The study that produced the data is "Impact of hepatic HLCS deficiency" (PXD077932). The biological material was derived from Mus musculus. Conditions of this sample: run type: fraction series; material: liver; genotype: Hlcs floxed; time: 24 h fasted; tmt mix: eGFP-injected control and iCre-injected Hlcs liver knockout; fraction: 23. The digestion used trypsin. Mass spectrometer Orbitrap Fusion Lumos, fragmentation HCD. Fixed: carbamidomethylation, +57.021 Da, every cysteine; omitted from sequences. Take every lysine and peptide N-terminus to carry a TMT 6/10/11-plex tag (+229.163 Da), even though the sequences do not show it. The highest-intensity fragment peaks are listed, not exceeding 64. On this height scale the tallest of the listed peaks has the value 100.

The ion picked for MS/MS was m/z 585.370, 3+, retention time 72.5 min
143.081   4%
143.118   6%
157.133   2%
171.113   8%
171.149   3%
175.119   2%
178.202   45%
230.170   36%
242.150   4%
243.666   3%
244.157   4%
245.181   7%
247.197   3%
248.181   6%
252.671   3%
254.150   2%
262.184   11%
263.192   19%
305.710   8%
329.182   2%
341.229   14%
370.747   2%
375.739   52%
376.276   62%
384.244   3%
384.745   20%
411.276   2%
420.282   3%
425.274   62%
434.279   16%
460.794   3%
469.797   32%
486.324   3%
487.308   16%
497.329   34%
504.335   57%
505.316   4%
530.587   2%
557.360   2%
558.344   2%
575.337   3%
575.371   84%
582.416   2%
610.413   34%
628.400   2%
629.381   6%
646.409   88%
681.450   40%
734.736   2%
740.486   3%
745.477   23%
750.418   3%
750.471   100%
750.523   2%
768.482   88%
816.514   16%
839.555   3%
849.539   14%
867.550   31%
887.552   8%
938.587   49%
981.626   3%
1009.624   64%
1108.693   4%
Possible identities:
1. PGLLASVAAVAAQK (firm, 99%)
Modifications: only the fixed ones | Theoretical neutral mass: 1753.0867 Da | Backbone bonds with an ion: 12 of 13 | Protein: Aldehyde oxidase 3 (Aox3, G3X982) | Observed mass: 1753.088 Da | Order not fixed by the main ion series: P1-G2
Fragment annotation: {"int. AA": 143.081, "int. GL-CO": 143.118, "int. GL": 171.113, "tag ion": 230.170, "int. VAA": 242.150, "y2-NH3 2+": 244.157, "y2 2+": 252.671, "int. ASVA": 329.182, "y1": 376.276, "b2": 384.244, "y2-H2O": 486.324, "y2-NH3": 487.308, "b3": 497.329, "y2": 504.335, "y3-H2O": 557.360, "y3-NH3": 558.344, "y3": 575.371, "a4": 582.416, "b4": 610.413, "y4-H2O": 628.400, "y4": 646.409, "b5": 681.450, "a6": 740.486, "y5": 745.477, "b6-H2O": 750.471, "b6": 768.482, "y6": 816.514, "a7": 839.555, "b7-H2O": 849.539, "b7": 867.550, "y7": 887.552, "b8": 938.587, "a9": 981.626, "b9": 1009.624, "b10": 1108.693}